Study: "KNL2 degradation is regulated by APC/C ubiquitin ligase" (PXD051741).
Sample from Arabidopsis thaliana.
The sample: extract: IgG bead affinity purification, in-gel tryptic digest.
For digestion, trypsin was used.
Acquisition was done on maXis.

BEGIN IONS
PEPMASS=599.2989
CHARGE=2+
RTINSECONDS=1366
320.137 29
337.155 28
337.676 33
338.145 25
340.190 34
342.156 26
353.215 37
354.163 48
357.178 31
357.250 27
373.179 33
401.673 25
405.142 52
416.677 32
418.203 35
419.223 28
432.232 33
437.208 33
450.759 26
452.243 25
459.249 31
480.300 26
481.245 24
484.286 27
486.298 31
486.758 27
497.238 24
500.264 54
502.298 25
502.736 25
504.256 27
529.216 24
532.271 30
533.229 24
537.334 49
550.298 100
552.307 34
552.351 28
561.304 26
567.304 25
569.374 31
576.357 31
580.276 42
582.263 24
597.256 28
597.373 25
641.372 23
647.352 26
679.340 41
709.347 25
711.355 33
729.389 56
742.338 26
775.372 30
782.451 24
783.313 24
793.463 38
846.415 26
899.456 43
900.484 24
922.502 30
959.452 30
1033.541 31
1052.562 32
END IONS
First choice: M[Oxidation]QELAEHVPK (good)
Modified residues: oxidation on M1 | Chemical formula: C51H84N14O17S | Theoretical neutral mass: 1196.5860 Da | Explained intensity: 10% | Bonds covered: 3 of 9 | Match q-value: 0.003 | Source protein: DNA replication licensing factor MCM7 (MCM7, P43299)
Fragment ions: b3 (405.142), y7 (793.463), y9-NH3 (1033.541), y8 (922.502), y4 (480.300), prec-CH4SO^2+ (567.304)